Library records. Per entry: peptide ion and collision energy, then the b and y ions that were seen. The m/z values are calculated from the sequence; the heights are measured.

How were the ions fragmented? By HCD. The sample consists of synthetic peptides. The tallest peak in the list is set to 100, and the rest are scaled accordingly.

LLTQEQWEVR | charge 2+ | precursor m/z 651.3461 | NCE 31
* 175.119;15 y1
* 227.175;36 b2
* 274.187;21 y2
* 328.223;6 b3
* 403.230;15 y3
* 487.738;3 y7++
* 538.262;11 y8++
* 585.324;2 b5
* 589.309;27 y4
* 717.368;35 y5
* 846.410;71 y6
* 974.469;41 y7
* 1075.517;100 y8
* 1188.601;8 y9

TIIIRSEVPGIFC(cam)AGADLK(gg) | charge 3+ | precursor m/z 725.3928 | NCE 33
* 215.139;21 b2
* 261.156;75 y1
* 328.223;5 b3
* 374.240;37 y2
* 489.267;14 y3
* 533.816;5 b10++
* 560.304;6 y4
* 590.358;5 b11++
* 597.408;4 b5
* 617.325;20 y5
* 631.814;6 y11++
* 681.348;3 y12++
* 688.362;21 y6
* 813.483;64 b7
* 848.393;20 y7
* 912.551;100 b8
* 995.461;25 y8
* 1066.625;59 b10
* 1165.567;4 y10
* 1179.710;34 b11
* 1262.620;15 y11
* 1326.778;9 b12

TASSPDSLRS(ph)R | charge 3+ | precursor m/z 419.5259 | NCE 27
* 173.092;100 b2
* 175.119;19 y1
* 260.124;6 b3
* 349.671;10 y5++
* 455.711;36 y7++
* 498.218;4 y3
* 499.227;17 y8++
* 542.743;45 y9++
* 578.261;15 y10++
* 698.335;9 y5
* 910.414;7 y7

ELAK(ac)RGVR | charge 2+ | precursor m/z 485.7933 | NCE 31
* 175.119;65 y1
* 243.134;17 b2
* 274.187;4 y2
* 320.692;9 b5++
* 329.211;3 y5++
* 331.209;35 y3
* 364.730;12 y6++
* 421.272;100 y7++
* 484.277;2 b4
* 487.310;4 y4
* 640.378;36 b5
* 657.415;2 y5
* 697.399;5 b6
* 728.453;6 y6
* 796.468;32 b7

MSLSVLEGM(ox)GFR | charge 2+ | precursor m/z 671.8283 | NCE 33
* 175.119;9 y1
* 219.080;41 b2
* 322.187;2 y2
* 332.164;9 b3
* 379.209;11 y3
* 413.200;3 y7++
* 419.196;14 b4
* 462.734;2 y8++
* 518.264;4 b5
* 526.244;4 y4
* 583.266;49 y5
* 712.308;59 y6
* 825.392;100 y7
* 924.461;34 y8
* 1011.493;55 y9
* 1124.577;12 y10
* 1211.609;10 y11

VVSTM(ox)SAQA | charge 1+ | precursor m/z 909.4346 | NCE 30
* 199.144;74 b2
* 218.114;83 y2
* 286.176;45 b3
* 289.151;39 y3
* 376.183;38 y4
* 387.224;38 b4
* 523.218;90 y5
* 534.259;85 b5
* 621.291;51 b6
* 624.266;57 y6
* 692.328;100 b7
* 820.387;72 b8

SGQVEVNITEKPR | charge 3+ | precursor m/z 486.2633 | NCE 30
* 145.061;42 b2
* 175.119;3 y1
* 272.172;26 y2
* 273.119;49 b3
* 315.682;12 y5++
* 372.188;4 b4
* 400.267;23 y3
* 429.246;37 y7++
* 478.780;56 y8++
* 501.230;1 b5
* 529.309;28 y4
* 543.301;79 y9++
* 592.835;86 y10++
* 630.357;100 y5
* 656.865;3 y11++
* 685.375;8 y12++
* 743.441;28 y6
* 857.484;54 y7
* 956.552;25 y8
* 1085.595;10 y9